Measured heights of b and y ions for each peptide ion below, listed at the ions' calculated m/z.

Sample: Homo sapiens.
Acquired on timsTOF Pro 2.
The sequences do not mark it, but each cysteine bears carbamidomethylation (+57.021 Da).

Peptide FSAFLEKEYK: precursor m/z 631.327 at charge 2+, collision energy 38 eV
306.145 84 b3
310.176 11 y2
439.219 31 y3
453.213 34 b4
567.314 25 y4
695.340 42 b6
696.356 100 y5
809.440 49 y6
823.435 45 b7
952.477 45 b8
956.509 51 y7
1027.546 31 y8
1114.578 62 y9
1115.541 18 b9

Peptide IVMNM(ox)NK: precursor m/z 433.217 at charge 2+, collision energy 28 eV
213.160 40 b2
261.156 33 y2
344.200 44 b3
408.191 35 y3
458.243 42 b4
522.234 30 y4
605.279 12 b5
653.275 100 y5
752.343 66 y6

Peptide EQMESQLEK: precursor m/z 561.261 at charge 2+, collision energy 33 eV
276.155 56 y2
389.149 100 b3
389.239 40 y3
733.282 62 b6
846.366 49 b7
975.409 50 b8

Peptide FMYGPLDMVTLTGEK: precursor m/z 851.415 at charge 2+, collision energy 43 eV
279.116 100 b2
434.225 19 y4
442.180 71 b3
499.201 63 b4
547.309 33 y5
648.356 72 y6
709.338 42 b6
747.425 31 y7
824.365 43 b7
878.465 63 y8
993.492 63 y9
1054.474 41 b9
1106.576 49 y10
1203.629 88 y11
1260.650 74 y12
1423.714 41 y13

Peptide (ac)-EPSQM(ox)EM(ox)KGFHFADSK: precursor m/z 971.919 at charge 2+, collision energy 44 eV
484.204 100 b4
851.405 46 y7
908.426 74 y8
1035.412 45 b8
1092.434 49 b9
1183.556 64 y10
1459.634 83 y12
1594.667 76 b13

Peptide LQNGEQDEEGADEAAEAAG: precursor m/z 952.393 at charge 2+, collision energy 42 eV
542.257 100 b5
670.315 49 b6
733.300 84 y8
785.342 15 b7
804.337 80 y9
914.385 31 b8
990.401 31 y11
1043.428 97 b9
1100.449 75 b10
1171.486 39 b11
1286.513 87 b12
1415.556 90 b13
1557.630 34 b15

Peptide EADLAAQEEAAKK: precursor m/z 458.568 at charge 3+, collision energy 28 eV
346.245 37 y3
402.217 54 y7^2
417.282 52 y4
437.735 68 y8^2
473.254 41 y9^2
500.235 30 b5
546.325 36 y5
622.828 60 y12^2
675.367 100 y6
803.426 82 y7
874.463 24 y8
945.500 24 y9

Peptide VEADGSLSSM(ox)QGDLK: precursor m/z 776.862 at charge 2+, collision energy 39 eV
229.118 100 b2
260.197 71 y2
300.155 36 b3
432.245 35 y4
559.236 16 b6
560.304 24 y5
672.320 64 b7
707.339 41 y6
759.352 31 b8
794.371 28 y7
846.384 40 b9
881.403 38 y8
993.419 39 b10
994.487 28 y9
1081.519 12 y10
1138.541 27 y11
1178.499 22 b12
1253.568 31 y12
1324.605 25 y13

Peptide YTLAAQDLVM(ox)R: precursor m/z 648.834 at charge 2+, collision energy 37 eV
378.202 90 b3
421.223 58 y3
449.239 57 b4
648.335 84 b6
649.334 44 y5
777.392 53 y6
848.429 100 y7
919.467 67 y8
1032.551 52 y9
1133.598 10 y10

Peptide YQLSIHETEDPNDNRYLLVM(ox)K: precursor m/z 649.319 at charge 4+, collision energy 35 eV
292.129 45 b2
294.148 68 y2
393.217 58 y3
405.213 45 b3
486.743 95 b8^2
492.245 36 b4
506.301 50 y4
526.800 100 y8^2
551.264 78 b9^2
584.313 80 y9^2
619.385 75 y5
641.335 96 y10^2
689.861 61 y11^2
742.388 6 b6
747.375 74 y12^2
771.839 32 b13^2
811.896 89 y13^2
862.420 29 y14^2
871.431 46 b7
926.941 51 y15^2
995.470 34 y16^2
1378.715 29 y11

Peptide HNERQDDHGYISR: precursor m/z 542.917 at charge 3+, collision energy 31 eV
375.235 51 y3
390.673 63 b6^2
424.206 75 y7^2
448.186 100 b7^2
516.716 75 b8^2
537.253 74 b4
538.298 24 y4
545.226 61 b9^2
595.320 51 y5
623.800 35 y10^2
626.758 63 b10^2
688.321 66 y11^2
732.379 65 y6
745.343 65 y12^2
780.338 41 b6
847.406 56 y7
895.365 36 b7
962.433 34 y8

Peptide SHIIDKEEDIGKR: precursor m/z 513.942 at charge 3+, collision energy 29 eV
225.098 100 b2
303.214 43 y2
338.182 54 b3
359.198 72 y6^2
360.235 44 y3
412.219 69 b7^2
423.719 65 y7^2
451.266 76 b4
473.319 79 y4
476.740 80 b8^2
487.767 49 y8^2
534.254 64 b9^2
545.280 63 y9^2
566.293 44 b5
588.346 77 y5
590.796 69 b10^2
601.822 83 y10^2
658.364 46 y11^2
694.388 66 b6
717.389 71 y6
846.432 78 y7
974.527 30 y8
1067.500 56 b9
1089.553 47 y9

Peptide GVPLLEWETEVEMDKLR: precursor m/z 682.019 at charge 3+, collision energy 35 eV
254.150 44 b3
445.742 57 y7^2
531.325 19 y4
560.787 36 y9^2
662.365 28 y5
718.348 71 y11^2
782.869 44 y12^2
791.408 41 y6
839.411 58 y13^2
890.476 28 y7
895.953 44 y14^2
935.469 39 b16^2
944.480 100 y15^2
1019.519 15 y8
1120.567 35 y9
1249.609 24 y10
1435.689 29 y11

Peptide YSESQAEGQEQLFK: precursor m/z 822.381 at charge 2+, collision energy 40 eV
380.145 88 b3
407.265 68 y3
595.236 37 b5
792.425 24 y6
795.316 85 b7
849.446 100 y7
978.489 96 y8
980.396 34 b9
1049.526 64 y9
1109.438 70 b10
1177.585 87 y10
1264.617 26 y11
1350.581 11 b12
1393.659 51 y12
1480.691 37 y13